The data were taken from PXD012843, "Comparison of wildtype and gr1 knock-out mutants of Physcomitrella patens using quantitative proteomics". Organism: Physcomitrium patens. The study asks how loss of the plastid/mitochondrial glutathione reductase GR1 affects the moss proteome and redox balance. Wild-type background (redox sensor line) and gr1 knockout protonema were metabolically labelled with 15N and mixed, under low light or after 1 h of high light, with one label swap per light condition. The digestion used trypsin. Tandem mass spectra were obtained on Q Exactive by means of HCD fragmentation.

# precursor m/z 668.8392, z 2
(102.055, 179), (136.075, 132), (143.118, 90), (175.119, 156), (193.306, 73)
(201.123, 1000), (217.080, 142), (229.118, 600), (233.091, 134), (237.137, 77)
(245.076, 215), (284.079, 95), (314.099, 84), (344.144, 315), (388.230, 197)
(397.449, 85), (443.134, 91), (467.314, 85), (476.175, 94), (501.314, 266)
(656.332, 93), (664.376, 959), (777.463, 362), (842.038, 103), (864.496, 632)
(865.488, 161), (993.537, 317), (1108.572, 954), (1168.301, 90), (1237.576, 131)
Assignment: VEDESIYINVR
Confidence: secure, 99%
Also possible: -
Elemental formula: C58H93N15O21; Mass error: -2.4 ppm; Share of listed intensity explained: 81%; Protein: Rieske domain-containing protein (LOC112283070, A0A2K1KEX8); Organism: Physcomitrium patens; Neutral mass: 1335.664 Da
Marked peaks: 175.119 y1, 388.230 y3, 501.314 y4, 664.376 y5, 777.463 y6, 864.496 y7, 993.537 y8, 1108.572 y9, 229.118 b2, 344.144 b3, 201.123 a2, 217.080 internal ES, 245.076 internal ED, 102.055 imm E, 136.075 imm Y